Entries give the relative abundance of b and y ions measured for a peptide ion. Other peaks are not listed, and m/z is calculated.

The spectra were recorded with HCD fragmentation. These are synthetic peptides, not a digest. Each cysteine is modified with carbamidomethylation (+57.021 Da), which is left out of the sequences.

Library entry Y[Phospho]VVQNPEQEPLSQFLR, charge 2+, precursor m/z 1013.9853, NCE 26
175.119[7] <y1>, 288.203[4] <y2>, 343.105[23] <b2>, 435.271[9] <y3>, 442.174[25] <b3>,
563.330[6] <y4>, 570.232[15] <b4>, 650.362[13] <y5>, 672.351[17] <y11 2+>, 684.275[38] <b5>,
729.373[14] <y12 2+>, 763.446[2] <y6>, 781.328[1] <b6>, 793.402[20] <y13 2+>, 842.936[12] <y14 2+>,
860.499[63] <y7>, 910.371[3] <b7>, 989.541[26] <y8>, 1038.429[6] <b8>, 1117.600[13] <y9>,
1167.472[13] <b9>, 1246.643[5] <y10>, 1343.695[100] <y11>, 1377.609[2] <b11>, 1457.738[33] <y12>,
1585.797[5] <y13>

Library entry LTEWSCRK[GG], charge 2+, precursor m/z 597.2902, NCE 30
215.139[26] <b2>, 261.156[14] <y1>, 417.257[7] <y2>, 425.703[14] <y5 2+>, 540.748[15] <y7 2+>,
577.287[17] <y3>, 664.320[95] <y4>, 850.399[100] <y5>, 979.441[84] <y6>, 1080.489[24] <y7>

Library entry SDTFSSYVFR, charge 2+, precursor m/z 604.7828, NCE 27
175.119[4] <y1>, 203.066[20] <b2>, 304.114[23] <b3>, 322.187[9] <y2>, 421.256[9] <y3>,
451.182[2] <b4>, 453.229[1] <y7 2+>, 503.753[2] <y8 2+>, 538.214[2] <b5>, 584.319[14] <y4>,
671.351[32] <y5>, 758.383[100] <y6>, 905.452[44] <y7>, 1006.499[21] <y8>, 1121.526[1] <y9>

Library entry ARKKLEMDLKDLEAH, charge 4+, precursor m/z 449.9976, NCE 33
156.077[100] <y1>, 227.114[30] <y2>, 228.146[3] <b2>, 235.124[2] <y4 2+>, 242.671[11] <b4 2+>,
299.213[8] <b5 2+>, 356.156[14] <y3>, 356.240[6] <b3>, 356.685[16] <y6 2+>, 363.735[9] <b6 2+>,
413.227[23] <y7 2+>, 429.255[11] <b7 2+>, 443.583[12] <b11 3+>, 469.241[20] <y4>, 470.740[2] <y8 2+>,
484.335[11] <b4>, 486.768[66] <b8 2+>, 536.261[4] <y9 2+>, 543.310[25] <b9 2+>, 547.971[1] <b14 3+>,
584.267[43] <y5>, 597.419[3] <b5>, 600.782[4] <y10 2+>, 607.358[5] <b10 2+>, 664.871[4] <b11 2+>,
712.362[10] <y6>, 721.413[1] <b12 2+>, 726.462[6] <b6>, 825.446[1] <y7>, 857.503[2] <b7>,
940.473[1] <y8>, 972.530[5] <b8>, 1085.614[2] <b9>

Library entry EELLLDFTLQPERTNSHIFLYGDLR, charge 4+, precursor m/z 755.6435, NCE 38
175.119[22] <y1>, 259.092[42] <b2>, 288.203[100] <y2>, 372.177[16] <b3>, 460.251[5] <y4>,
485.261[4] <b4>, 623.315[11] <y5>, 713.372[3] <b6>, 736.399[12] <y6>, 796.421[3] <y13 2+>,
883.467[32] <y7>, 900.462[3] <b15 2+>, 909.468[22] <y15 2+>, 911.457[3] <b23 3+>, 973.498[7] <y16 2+>,
996.551[12] <y8>, 1030.040[8] <y17 2+>, 1080.563[7] <y18 2+>, 1133.610[3] <y9>, 1154.098[6] <y19 2+>,
1211.611[5] <y20 2+>, 1220.642[2] <y10>, 1268.153[2] <y21 2+>

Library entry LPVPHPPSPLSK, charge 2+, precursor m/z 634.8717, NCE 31
147.113[17] <y1>, 211.144[66] <b2>, 234.145[16] <y2>, 310.213[20] <b3>, 347.229[17] <y3>,
363.213[4] <y7 2+>, 407.265[4] <b4>, 413.235[2] <b8 2+>, 431.743[8] <y8 2+>, 444.282[8] <y4>,
461.761[2] <b9 2+>, 480.269[37] <y9 2+>, 529.803[7] <y10 2+>, 531.314[100] <y5>, 544.324[9] <b5>,
578.330[20] <y11 2+>, 628.366[13] <y6>, 725.419[100] <y7>, 825.462[4] <b8>, 862.478[13] <y8>,
922.515[2] <b9>, 959.531[59] <y9>, 1035.599[7] <b10>, 1058.599[12] <y10>, 1122.631[2] <b11>,
1155.652[6] <y11>

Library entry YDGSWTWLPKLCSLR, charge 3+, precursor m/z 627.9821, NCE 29
175.119[5] <y1>, 279.098[45] <b2>, 336.119[10] <b3>, 375.235[2] <y3>, 388.726[3] <y6 2+>,
423.151[4] <b4>, 437.252[37] <y7 2+>, 493.794[12] <y8 2+>, 535.266[8] <y4>, 586.834[20] <y9 2+>,
637.358[39] <y10 2+>, 648.350[11] <y5>, 730.398[38] <y11 2+>, 773.914[14] <y12 2+>, 776.445[5] <y6>,
802.424[100] <y13 2+>, 859.938[74] <y14 2+>, 873.497[95] <y7>, 986.582[21] <y8>, 1172.661[11] <y9>,
1273.708[6] <y10>

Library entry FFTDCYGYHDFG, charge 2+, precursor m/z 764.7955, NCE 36
223.108[4] <y2>, 295.144[45] <b2>, 396.192[6] <b3>, 475.194[100] <y4>, 638.257[14] <y5>,
695.278[28] <y6>, 858.342[16] <y7>, 1018.372[16] <y8>, 1133.399[11] <y9>, 1234.447[15] <y10>,
1381.515[4] <y11>

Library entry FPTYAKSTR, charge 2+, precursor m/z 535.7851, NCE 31
175.119[11] <y1>, 245.128[10] <b2>, 346.176[6] <b3>, 363.199[11] <y3>, 413.725[16] <y7 2+>,
462.251[100] <y8 2+>, 491.294[10] <y4>, 509.239[1] <b4>, 562.331[20] <y5>, 725.394[23] <y6>,
826.442[38] <y7>, 923.495[10] <y8>

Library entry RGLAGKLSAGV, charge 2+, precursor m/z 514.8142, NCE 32
118.086[23] <y1>, 175.108[66] <y2>, 246.145[23] <y3>, 292.187[10] <b6 2+>, 327.214[12] <b3>,
333.177[17] <y4>, 348.729[20] <b7 2+>, 392.245[55] <b8 2+>, 398.251[26] <b4>, 427.764[85] <b9 2+>,
436.764[7] <y10 2+>, 446.261[7] <y5>, 455.272[44] <b5>, 456.275[46] <b10 2+>, 583.367[100] <b6>,
631.377[6] <y7>, 696.452[84] <b7>, 783.484[33] <b8>, 854.521[23] <b9>, 872.520[5] <y10>,
911.542[7] <b10>

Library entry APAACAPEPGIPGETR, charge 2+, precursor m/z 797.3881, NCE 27
169.097[4] <b2>, 175.119[3] <y1>, 240.134[12] <b3>, 276.167[7] <y2>, 311.171[11] <b4>,
471.202[17] <b5>, 526.772[5] <y10 2+>, 542.239[34] <b6>, 559.283[35] <y5>, 562.291[3] <y11 2+>,
677.825[3] <y13 2+>, 761.870[11] <y15 2+>, 768.334[12] <b8>, 826.442[30] <y8>, 955.484[3] <y9>,
1035.493[16] <b11>, 1052.537[100] <y10>, 1123.574[21] <y11>, 1283.605[17] <y12>, 1354.642[10] <y13>,
1425.679[6] <y14>

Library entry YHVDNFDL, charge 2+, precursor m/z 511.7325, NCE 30
132.102[100] <y1>, 247.129[66] <y2>, 301.130[100] <b2>, 400.198[67] <b3>, 515.225[23] <b4>,
629.268[99] <b5>, 776.336[53] <b6>, 891.363[92] <b7>